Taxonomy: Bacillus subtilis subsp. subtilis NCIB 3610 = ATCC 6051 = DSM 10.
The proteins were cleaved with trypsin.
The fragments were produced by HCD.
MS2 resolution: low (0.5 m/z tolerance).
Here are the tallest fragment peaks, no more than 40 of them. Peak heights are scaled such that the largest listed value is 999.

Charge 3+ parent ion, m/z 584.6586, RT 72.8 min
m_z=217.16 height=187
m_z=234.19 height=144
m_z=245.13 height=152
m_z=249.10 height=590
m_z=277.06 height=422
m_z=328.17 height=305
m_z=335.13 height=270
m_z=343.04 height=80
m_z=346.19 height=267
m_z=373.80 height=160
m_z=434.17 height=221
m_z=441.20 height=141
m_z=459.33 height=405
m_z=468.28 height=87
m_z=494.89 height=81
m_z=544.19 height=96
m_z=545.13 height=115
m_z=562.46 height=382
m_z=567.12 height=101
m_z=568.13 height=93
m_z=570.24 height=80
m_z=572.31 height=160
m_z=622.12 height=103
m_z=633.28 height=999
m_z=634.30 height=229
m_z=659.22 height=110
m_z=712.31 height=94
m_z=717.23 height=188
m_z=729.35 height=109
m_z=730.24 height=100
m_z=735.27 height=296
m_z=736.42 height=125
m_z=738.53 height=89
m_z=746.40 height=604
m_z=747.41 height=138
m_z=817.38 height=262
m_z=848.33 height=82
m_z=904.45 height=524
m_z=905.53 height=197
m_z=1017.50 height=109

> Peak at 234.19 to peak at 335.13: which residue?
The spacing comes out at 100.94. That corresponds to threonine (T), residue mass 101.05.

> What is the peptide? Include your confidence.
{"FEPFTLLSALAQVTSK": "99%"}

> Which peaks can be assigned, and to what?
y2 234.19, a2 249.10, b2 277.06, y3 335.13, a3 346.19, y7++ 373.80, y4 434.17, b8-H2O++ 459.33, b8++ 468.28, b9-H2O++ 494.89, y5 562.46, b5 622.12, y6 633.28, y6 13C 634.30, b6-H2O 717.23, y7-NH3 or y14-H2O++ 729.35, b6 735.27, b6 13C 736.42, y14++ 738.53, y7 746.40, y7 13C 747.41, y8 817.38, b7 848.33, y9 904.45, y9 13C 905.53, y10 1017.50